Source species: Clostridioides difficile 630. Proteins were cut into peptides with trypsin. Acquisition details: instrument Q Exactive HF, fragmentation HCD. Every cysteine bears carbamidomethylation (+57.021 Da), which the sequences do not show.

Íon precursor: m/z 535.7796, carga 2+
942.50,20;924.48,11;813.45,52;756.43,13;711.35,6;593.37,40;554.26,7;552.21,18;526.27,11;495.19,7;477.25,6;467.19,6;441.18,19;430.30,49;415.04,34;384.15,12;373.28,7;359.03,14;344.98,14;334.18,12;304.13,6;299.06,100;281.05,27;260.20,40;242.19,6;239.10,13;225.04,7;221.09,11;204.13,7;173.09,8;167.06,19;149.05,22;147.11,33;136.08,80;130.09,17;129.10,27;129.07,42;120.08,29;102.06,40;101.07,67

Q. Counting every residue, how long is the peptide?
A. 10 residues long.

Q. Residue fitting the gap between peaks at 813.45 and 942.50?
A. The separation is 129.05, consistent with glutamate (E) at residue mass 129.04.

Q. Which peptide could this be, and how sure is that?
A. GAEGYYGILK
ID confidence: near certain

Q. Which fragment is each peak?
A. 136.08 [imm Y] | 101.07 [a2+] | 813.45 [y7+] | 430.30 [y4+] | 129.07 [b2+] | 260.20 [y2+] | 593.37 [y5+] | 102.06 [imm E] | 147.11 [y1+] | 129.10 [y1-H2O+] | 942.50 [y8+] | 441.18 [internal GYYG] | 130.09 [y1-NH3+] | 756.43 [y6+] | 334.18 [internal YGI] | 384.15 [internal GYY] | 924.48 [y8-H2O+] | 373.28 [y3+] | 242.19 [y2-H2O+]

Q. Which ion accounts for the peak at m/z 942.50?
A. That peak, m/z 942.50, is y8+: the last 8 residues (EGYYGILK), charge 1+.

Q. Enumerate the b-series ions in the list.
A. b2.

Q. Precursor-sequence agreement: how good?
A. The mass error is +0.2 ppm, as the calculated m/z is 535.7795.

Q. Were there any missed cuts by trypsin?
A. Zero missed sites.